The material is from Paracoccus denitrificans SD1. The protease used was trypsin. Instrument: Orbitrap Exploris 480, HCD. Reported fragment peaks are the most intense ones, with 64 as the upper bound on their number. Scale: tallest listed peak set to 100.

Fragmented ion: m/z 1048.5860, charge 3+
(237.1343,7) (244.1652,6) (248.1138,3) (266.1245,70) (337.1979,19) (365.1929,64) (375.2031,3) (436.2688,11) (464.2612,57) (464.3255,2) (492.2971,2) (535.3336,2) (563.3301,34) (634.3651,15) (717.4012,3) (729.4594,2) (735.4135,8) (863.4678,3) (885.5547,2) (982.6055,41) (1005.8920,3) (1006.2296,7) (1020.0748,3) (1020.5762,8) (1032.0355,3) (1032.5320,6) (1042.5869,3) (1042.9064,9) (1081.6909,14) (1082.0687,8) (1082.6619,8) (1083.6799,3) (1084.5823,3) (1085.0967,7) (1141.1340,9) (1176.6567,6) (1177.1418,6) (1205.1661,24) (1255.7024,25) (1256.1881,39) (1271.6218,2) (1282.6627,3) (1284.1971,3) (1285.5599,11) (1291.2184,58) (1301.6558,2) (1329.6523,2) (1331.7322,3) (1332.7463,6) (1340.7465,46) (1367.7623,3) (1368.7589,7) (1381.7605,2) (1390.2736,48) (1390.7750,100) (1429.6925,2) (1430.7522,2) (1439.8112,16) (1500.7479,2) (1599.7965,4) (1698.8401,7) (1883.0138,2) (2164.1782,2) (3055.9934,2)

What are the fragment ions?
729.4594 [y7], 885.5547 [y9 +GV], 982.6055 [y10 +P], 1367.7623 [y14], 1883.0138 [y19], 1020.0748 [y20^2 +R], 1084.5823 [y21^2 +E], 1141.1340 [y22^2 +L], 1176.6567 [y23^2 +A], 1205.1661 [y24^2 +G], 1255.7024 [y25^2 +T], 1291.2184 [y26^2 +A], 1340.7465 [y27^2 +V], 1390.2736 [y28^2 +V], 1439.8112 [y29^2 +V], 1005.8920 [y30^3 +H], 266.1245 [b3 +AGH], 365.1929 [b4 +V], 464.2612 [b5 +V], 563.3301 [b6 +V], 634.3651 [b7 +A], 735.4135 [b8 +T], 863.4678 [b10 +GA], 1032.0355 [b21^2], 1331.7322 [y27-H2O^2], 1381.7605 [y28-NH3^2], 248.1138 [b3-H2O], 717.4012 [b8-H2O], 337.1979 [a4], 436.2688 [a5], 535.3336 [a6], 1042.5869 [precursor-H2O^3], 1042.9064 [precursor-NH3^3], 237.1343 [HV internal], 1006.2296 [y30^3 M+1], 1032.5320 [b21^2 M+1], 1390.7750 [y28^2 M+1]

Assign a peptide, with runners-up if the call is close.
1) AGHVVVATGALERPLSFAGNDVPGVILASAVR - very strong, 99%